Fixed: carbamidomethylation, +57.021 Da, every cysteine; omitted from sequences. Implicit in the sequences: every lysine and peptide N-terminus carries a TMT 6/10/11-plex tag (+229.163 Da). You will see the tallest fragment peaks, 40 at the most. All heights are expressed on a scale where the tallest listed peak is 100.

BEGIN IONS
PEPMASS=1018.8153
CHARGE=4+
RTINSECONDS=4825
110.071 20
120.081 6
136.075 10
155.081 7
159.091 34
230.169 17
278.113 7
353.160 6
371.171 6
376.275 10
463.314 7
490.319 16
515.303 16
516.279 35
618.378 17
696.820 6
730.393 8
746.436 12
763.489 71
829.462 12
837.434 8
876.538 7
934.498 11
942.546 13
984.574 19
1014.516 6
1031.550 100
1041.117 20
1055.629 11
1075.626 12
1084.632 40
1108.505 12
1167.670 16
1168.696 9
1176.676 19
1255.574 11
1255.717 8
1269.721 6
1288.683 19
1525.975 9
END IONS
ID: AVDQSVLLLKPESELSPSWIYNLPGMQQNK [high]
Mods: only the fixed ones
Formula: C176[13C]12H302N41[15N]3O53S
Monoisotopic mass: 4071.2323 Da
Precursor mass error: -0.1 ppm
Matched intensity: 84%
Backbone bonds with an ion: 18 of 29
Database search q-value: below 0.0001
Precursor neutral mass: 4071.232 Da
Order taken from the database: A1-D3, Q4-S5, L9-K10, P11-E12, S13-E14, P17-S18, I20-L23, G25-M26
Annotated peaks: {"376.275": "y1", "490.319": "y2", "618.378": "y3", "746.436": "y4", "934.498": "y6", "1031.550": "y7", "516.279": "y7(2+)", "515.303": "b3", "730.393": "b5", "829.462": "b6", "942.546": "b7", "1055.629": "b8", "1525.975": "b10", "763.489": "b10(2+)", "876.538": "b12(2+)", "984.574": "b14(2+)", "1041.117": "b15(2+)", "1084.632": "b16(2+)", "1176.676": "b18(2+)", "1269.721": "b19(2+)", "1014.516": "y7-NH3", "1075.626": "b16-H2O(2+)", "1167.670": "b18-H2O(2+)", "155.081": "int(PG)", "278.113": "int(YN)", "353.160": "int(PSW-H2O)", "371.171": "int(PSW)", "136.075": "Imm-Y", "159.091": "Imm-W", "230.169": "tag ion"}

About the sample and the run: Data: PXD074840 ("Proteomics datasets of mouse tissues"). Origin (species): Mus musculus. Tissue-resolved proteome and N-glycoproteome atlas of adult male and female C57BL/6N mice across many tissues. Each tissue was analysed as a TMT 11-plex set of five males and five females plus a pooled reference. Experimental condition: strain: C57BL/6N; sex: male and female mixed in TMT set. Protease used: trypsin. Instrument and fragmentation method: Orbitrap Exploris 240, HCD.